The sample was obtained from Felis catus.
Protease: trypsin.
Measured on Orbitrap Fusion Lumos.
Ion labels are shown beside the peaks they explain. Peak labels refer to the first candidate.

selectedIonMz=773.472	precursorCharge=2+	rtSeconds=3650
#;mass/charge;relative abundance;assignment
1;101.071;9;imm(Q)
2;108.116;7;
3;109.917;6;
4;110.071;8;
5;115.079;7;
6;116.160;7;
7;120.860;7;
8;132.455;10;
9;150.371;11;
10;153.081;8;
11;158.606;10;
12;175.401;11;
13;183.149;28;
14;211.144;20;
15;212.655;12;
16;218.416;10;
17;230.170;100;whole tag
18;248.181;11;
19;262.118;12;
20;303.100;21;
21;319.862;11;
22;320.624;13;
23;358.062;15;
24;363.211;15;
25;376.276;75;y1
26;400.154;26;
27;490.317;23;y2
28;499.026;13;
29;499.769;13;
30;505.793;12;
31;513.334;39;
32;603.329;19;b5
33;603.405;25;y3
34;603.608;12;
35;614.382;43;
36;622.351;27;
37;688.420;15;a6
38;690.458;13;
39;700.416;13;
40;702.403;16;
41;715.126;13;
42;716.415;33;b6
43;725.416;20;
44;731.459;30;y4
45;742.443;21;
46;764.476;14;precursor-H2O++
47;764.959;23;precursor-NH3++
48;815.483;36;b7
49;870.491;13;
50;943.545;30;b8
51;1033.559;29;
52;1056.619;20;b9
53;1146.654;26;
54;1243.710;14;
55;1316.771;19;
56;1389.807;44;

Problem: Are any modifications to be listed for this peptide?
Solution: Modified: yes (a TMT 6/10/11-plex tag on the N-terminus and a TMT 6/10/11-plex tag on K11).

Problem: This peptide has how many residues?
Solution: The peptide is 11 residues long.

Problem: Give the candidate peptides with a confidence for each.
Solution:
1. (+229.16)-TSGAGLVQINK(+229.16), 99%

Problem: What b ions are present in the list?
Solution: b5, b6, b7, b8 and b9.